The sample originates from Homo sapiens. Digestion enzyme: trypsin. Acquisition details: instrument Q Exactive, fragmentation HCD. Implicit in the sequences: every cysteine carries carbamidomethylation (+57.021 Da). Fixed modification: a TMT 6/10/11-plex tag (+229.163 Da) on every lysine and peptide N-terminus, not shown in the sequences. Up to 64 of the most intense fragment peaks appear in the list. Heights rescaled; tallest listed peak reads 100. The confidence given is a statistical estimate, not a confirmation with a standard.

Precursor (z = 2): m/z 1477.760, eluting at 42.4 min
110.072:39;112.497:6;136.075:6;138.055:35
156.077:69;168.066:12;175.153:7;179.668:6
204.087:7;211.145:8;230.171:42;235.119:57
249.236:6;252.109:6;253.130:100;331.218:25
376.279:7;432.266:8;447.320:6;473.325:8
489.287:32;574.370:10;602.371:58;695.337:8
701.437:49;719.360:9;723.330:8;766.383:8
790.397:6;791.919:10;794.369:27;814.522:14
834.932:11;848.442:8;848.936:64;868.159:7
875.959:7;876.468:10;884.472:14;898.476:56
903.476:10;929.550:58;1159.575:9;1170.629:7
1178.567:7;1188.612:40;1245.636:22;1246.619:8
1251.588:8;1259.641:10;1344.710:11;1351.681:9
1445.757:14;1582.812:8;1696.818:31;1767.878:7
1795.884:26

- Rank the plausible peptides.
  #1 TTGIVLDSGDGVTHNVPIYEGYALPH	firm, 99%

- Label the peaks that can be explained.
  y1: 156.08
y2: 253.13
y10: 1159.58
b1: 331.22
b2: 432.27
b3: 489.29
b4: 602.37
b5: 701.44
b6: 814.52
b7: 929.55
b10: 1188.61
b11: 1245.64
b12: 1344.71
b13: 1445.76
b14: 1582.81
b14++: 791.92
b15++: 848.94
b16++: 898.48
b22++: 1259.64
b24++: 1351.68
y2-H2O: 235.12
b10-H2O: 1170.63
internal PI: 211.15
internal HN: 252.11
internal PIYEGY: 723.33
H immonium: 110.07
Y immonium: 136.08
cleaved tag: 230.17

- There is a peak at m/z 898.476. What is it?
  m/z 898.476, ion b16++, the first 16 residues (TTGIVLDSGDGVTHNV), charge 2+.

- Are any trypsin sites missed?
  None present.